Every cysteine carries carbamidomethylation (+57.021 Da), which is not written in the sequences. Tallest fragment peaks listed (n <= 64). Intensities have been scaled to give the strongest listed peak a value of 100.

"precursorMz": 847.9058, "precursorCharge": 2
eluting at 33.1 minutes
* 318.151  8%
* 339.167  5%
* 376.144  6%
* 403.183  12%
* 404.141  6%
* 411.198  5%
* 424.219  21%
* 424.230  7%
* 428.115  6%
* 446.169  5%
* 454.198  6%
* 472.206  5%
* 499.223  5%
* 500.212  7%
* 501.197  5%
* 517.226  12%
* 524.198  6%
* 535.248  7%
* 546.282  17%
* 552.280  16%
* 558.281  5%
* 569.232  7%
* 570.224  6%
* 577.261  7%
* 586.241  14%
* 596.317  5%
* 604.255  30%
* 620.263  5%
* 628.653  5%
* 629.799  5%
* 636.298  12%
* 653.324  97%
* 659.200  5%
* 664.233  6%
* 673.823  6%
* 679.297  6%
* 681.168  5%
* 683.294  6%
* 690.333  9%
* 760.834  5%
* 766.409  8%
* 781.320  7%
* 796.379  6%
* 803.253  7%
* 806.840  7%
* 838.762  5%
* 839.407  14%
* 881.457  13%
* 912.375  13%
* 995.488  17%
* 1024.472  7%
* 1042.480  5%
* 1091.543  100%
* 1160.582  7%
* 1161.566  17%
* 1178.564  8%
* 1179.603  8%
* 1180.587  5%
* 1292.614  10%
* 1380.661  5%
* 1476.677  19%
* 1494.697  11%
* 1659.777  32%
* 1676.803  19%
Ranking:
1) SLDSNSPNNITQNYK | firm
PTMs: none
Mass error: +3.7 ppm
Matched intensity: 62%
Cleavages seen: 9 of 14
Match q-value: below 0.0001
Measured neutral mass: 1693.797 Da
Stretches of unproven order: S1-L2, P7-N9, N13-K15
Interpreted peaks:
* 403.183 = b4
* 404.141 = internal-DSNS
* 424.219 = y3
* 499.223 = b5-H2O
* 517.226 = b5
* 535.248 = y4-NH3
* 546.282 = y9++
* 552.280 = y4
* 586.241 = b6-H2O
* 604.255 = b6
* 636.298 = y5-NH3
* 653.324 = y5
* 683.294 = b7-H2O
* 690.333 = y12++
* 766.409 = y6
* 912.375 = b9-NH3
* 1024.472 = b10-H2O
* 1042.480 = b10
* 1091.543 = y9
* 1160.582 = y10-H2O
* 1161.566 = y10-NH3
* 1178.564 = y10
* 1292.614 = y11
* 1476.677 = y13-H2O
* 1494.697 = y13

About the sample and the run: Enzyme: trypsin. MS used: timsTOF Pro.